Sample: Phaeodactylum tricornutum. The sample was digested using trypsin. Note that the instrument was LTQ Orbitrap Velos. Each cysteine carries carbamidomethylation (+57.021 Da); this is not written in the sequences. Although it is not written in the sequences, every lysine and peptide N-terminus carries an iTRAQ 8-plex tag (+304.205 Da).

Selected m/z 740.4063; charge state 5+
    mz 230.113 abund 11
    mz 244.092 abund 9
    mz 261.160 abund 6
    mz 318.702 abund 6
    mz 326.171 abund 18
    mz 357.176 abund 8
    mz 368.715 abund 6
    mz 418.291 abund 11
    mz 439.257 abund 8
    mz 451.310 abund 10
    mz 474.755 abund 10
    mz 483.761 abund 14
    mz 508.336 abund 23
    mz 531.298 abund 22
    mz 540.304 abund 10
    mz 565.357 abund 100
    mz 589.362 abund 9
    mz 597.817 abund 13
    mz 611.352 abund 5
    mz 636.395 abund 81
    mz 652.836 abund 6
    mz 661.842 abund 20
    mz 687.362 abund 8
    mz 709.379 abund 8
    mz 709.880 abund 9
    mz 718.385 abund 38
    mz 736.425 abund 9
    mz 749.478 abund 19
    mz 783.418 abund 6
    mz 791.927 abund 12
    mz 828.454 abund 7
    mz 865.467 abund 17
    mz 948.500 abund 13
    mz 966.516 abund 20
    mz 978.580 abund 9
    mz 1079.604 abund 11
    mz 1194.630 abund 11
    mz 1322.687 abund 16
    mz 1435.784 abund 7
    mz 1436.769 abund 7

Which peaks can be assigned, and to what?
451.310 (y(1)) | 508.336 (y(2)) | 565.357 (y(3)) | 636.395 (y(4)) | 318.702 (y(4)^2+) | 749.478 (y(5)) | 978.580 (y(7)) | 611.352 (y(10)^2+) | 418.291 (b(1)) | 589.362 (b(3)) | 736.425 (b(4)) | 865.467 (b(5)) | 966.516 (b(6)) | 1079.604 (b(7)) | 1194.630 (b(8)) | 1322.687 (b(9)) | 1435.784 (b(10)) | 948.500 (b(6)-H2O) | 230.113 (internal TQ) | 244.092 (internal DQ) | 261.160 (internal LF) | 326.171 (internal EPV) | 357.176 (internal IDQ)

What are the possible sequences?
LGNFETIDQLFLEPVEILTSGVTQIAGGK
Confidence in the match: 90%

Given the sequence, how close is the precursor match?
The m/z should be 740.4161 in theory, so the error is -13.2 ppm.